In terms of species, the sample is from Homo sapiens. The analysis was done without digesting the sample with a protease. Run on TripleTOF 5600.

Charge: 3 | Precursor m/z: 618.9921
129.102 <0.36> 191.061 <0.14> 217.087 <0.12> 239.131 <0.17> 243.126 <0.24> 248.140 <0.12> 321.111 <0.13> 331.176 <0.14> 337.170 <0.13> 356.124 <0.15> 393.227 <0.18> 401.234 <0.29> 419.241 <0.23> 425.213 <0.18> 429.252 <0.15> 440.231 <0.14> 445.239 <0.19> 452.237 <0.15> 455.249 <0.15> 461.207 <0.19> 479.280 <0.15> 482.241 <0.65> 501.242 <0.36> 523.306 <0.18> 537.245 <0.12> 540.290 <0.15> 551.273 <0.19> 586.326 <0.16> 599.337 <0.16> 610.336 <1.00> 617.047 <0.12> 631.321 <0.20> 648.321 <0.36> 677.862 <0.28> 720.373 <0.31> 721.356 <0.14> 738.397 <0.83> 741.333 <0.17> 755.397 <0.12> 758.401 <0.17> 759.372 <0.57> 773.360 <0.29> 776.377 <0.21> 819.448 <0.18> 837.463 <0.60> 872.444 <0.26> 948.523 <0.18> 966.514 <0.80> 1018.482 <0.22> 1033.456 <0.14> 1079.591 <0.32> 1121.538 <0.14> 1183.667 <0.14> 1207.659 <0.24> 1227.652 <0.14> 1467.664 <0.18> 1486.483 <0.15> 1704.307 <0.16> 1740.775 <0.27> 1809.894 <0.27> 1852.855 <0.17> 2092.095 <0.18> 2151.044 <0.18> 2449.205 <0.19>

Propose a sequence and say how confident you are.
#1 [Gln->pyro-Glu]-QFKNFQIEVQKGRYS, 99%

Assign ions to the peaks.
y5 610.34 | y6 738.40 | y8 966.51 | y4 482.24 | y7 837.46 | b6-NH3 759.37 | b4 501.24 | b5 648.32 | y9 1079.59 | y6-H2O 720.37 | y11^2+ 677.86 | y14^2+ 872.44 | y10 1207.66 | y7^2+ 419.24 | b8 1018.48 | b6 776.38 | b7^2+ 445.24 | y7-H2O 819.45 | y3 425.21 | y8-H2O 948.52 | y9^2+ 540.29 | y6-NH3 721.36 | b10-H2O 1227.65